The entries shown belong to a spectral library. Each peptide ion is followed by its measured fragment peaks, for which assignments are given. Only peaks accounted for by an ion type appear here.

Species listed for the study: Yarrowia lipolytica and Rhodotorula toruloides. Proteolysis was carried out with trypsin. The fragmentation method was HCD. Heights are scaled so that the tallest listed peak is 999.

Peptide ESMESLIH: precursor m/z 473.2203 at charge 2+
110.070	200	imm. H
156.076	999	y1+
173.128	21	SL-CO internal
189.086	125	a2+
191.084	70	SM-CO internal
199.070	191	b2-H2O+
201.122	50	SL internal
217.081	109	b2+
219.080	25	SM internal
233.094	49	ME-CO internal
243.080	19	ME-H2O internal
251.148	36	y2-H2O+
261.089	197	ME internal
269.159	297	y2+
312.155	68	ESL-H2O internal
330.111	226	b3-H2O+
330.165	61	ESL internal
348.123	37	b3+
356.177	83	y6-H2O++
365.182	57	y6++
382.243	97	y3+
459.150	36	b4-H2O+
461.206	27	MESL internal
469.276	536	y4+
580.309	302	y5-H2O+
598.318	478	y5+
729.359	143	y6+
816.389	61	y7+
P(correct): 99%

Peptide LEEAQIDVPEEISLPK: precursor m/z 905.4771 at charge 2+
200.102	155	AQ internal
243.132	286	b2+
244.163	244	y2+
259.091	111	EE internal
372.172	194	b3+
425.197	133	b4-H2O+
443.216	151	b4+
444.278	139	y4+
571.272	187	b5+
912.501	999	y8+
1011.564	245	y9+
1126.600	910	y10+
1239.684	509	y11+
1367.724	286	y12+
P(correct): 99%

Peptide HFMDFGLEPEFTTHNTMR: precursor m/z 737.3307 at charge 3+
110.071	287	imm. H
120.080	142	imm. F
175.118	73	y1+
199.107	72	EP-CO internal
227.102	189	EP internal
257.138	181	a2+
285.134	385	b2+
329.658	52	y5++
380.182	89	y6++
398.166	52	b3-H2O+
407.206	59	y3+
430.705	83	y7++
504.238	167	y8++
521.251	92	y4+
531.199	105	b4+
608.282	54	y10-H2O++
617.285	899	y10++
658.308	203	y5+
672.801	139	y11-H2O++
678.269	55	b5+
681.808	60	y11++
731.326	178	p-H2O+++
735.288	313	b6+
759.355	203	y6+
766.861	84	y13++
820.381	106	a7+
840.399	89	y14++
848.373	353	b7+
860.401	328	y7+
897.906	117	y15++
954.413	82	y16-H2O++
959.408	52	b8-H2O+
963.425	298	y16++
977.411	722	b8+
1007.466	346	y8+
1036.964	231	y17++
1136.507	150	y9+
1203.501	118	b10+
1233.560	999	y10+
1362.608	101	y11+
P(correct): 99%

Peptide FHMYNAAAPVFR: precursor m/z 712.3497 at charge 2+
110.070	100	imm. H
120.080	151	imm. F
136.074	179	imm. Y
175.118	83	y1+
257.138	127	a2+
285.133	790	b2+
416.173	359	b3+
518.309	99	y4+
579.234	67	b4+
589.343	73	y5+
638.813	291	y11++
660.382	160	y6+
731.418	163	y7+
764.324	52	b6+
845.462	298	y8+
906.387	62	b8+
1008.523	578	y9+
1139.564	999	y10+
P(correct): 99%